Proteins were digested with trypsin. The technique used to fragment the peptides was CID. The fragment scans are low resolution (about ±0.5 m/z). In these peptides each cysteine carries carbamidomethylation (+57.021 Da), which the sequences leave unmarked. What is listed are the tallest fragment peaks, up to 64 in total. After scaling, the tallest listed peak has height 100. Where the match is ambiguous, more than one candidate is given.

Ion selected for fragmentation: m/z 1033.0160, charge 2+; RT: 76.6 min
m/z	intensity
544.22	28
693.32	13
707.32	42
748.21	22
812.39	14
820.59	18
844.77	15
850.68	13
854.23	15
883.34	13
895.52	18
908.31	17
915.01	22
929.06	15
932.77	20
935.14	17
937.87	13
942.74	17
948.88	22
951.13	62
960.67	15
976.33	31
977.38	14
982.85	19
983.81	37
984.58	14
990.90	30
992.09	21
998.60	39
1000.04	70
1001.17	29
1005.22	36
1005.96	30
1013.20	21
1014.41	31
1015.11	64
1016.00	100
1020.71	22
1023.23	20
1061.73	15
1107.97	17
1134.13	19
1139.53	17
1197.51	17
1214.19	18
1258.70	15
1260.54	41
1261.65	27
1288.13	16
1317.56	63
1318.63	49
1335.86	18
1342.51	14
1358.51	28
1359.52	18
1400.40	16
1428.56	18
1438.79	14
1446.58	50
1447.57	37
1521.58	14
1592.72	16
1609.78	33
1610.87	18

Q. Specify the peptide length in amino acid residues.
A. It has 18 residues.

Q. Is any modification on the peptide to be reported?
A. No, none.

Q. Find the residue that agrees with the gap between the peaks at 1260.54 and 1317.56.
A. The gap amounts to 57.02; the matching residue is glycine (G) at residue mass 57.02.

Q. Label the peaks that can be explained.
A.
544.22 → y5
707.32 → y6 +Y
1260.54 → y11
1317.56 → y12 +G
1446.58 → y13 +E
1609.78 → y14 +Y
983.81 → y17^2 +ENL
748.21 → b6
1358.51 → b12
1521.58 → b13 +Y
1592.72 → b14 +A
1428.56 → y13-H2O
1261.65 → y11 isotope
1318.63 → y12 isotope
1359.52 → b12 isotope
1447.57 → y13 isotope
1610.87 → y14 isotope

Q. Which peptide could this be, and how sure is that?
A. VENLYEGPLDDIYANAIR
Certainty: very high
Next best: nothing close

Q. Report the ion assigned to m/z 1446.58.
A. The peak at m/z 1446.58 belongs to y13, i.e. the last 13 residues (EGPLDDIYANAIR), charge 1+.

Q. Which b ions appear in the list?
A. b6, b12, b13 and b14.

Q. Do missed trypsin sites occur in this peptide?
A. It has none.